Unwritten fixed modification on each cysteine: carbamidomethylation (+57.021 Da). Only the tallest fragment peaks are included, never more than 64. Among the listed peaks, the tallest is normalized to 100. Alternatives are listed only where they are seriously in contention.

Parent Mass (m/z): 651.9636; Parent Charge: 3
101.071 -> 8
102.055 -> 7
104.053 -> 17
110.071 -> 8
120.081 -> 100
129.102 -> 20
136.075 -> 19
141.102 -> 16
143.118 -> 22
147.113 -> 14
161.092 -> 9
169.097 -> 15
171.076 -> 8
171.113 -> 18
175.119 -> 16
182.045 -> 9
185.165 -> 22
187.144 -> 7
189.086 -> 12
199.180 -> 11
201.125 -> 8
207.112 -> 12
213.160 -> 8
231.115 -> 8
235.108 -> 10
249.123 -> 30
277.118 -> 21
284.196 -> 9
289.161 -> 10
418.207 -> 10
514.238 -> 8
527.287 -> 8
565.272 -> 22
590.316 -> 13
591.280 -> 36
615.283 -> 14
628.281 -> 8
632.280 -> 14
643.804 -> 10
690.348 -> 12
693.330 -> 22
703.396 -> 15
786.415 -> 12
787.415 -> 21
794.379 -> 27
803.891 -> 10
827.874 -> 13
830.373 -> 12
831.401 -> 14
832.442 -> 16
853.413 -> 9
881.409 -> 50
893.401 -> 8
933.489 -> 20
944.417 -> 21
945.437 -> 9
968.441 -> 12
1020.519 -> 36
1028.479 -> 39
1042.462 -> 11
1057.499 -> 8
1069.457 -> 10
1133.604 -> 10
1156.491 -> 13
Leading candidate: APMFDTSFINSQTSHDR
Probability correct: 99%
Close rivals: none close
PTMs: none; Chemical formula: C83H124N24O29S; Theoretical neutral mass: 1952.8687 Da; Intensity explained: 26%; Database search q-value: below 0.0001; Order not shown by the fragments: F4-F8, S11-Q12, S14-D16
Matched peaks:
* 175.12 = y1
* 514.24 = y4
* 615.28 = y5
* 830.37 = y7
* 944.42 = y8
* 1057.50 = y9
* 827.87 = y14++
* 893.40 = y15++
* 628.28 = y16+++
* 169.10 = b2
* 141.10 = a2
* 101.07 = immonium Q
* 104.05 = immonium M
* 110.07 = immonium H
* 120.08 = immonium F
Likely also present: GLLSTEITAGDVK, 2+, precursor 652.35. Ions: y1 147.11, b2 171.11, b3 284.20, y6 590.32, y7 703.40, y8 832.44, y9 933.49, y10 1020.52, y11 1133.60

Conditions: Protease used: trypsin. Spectra were recorded on Orbitrap Exploris 480 using HCD fragmentation.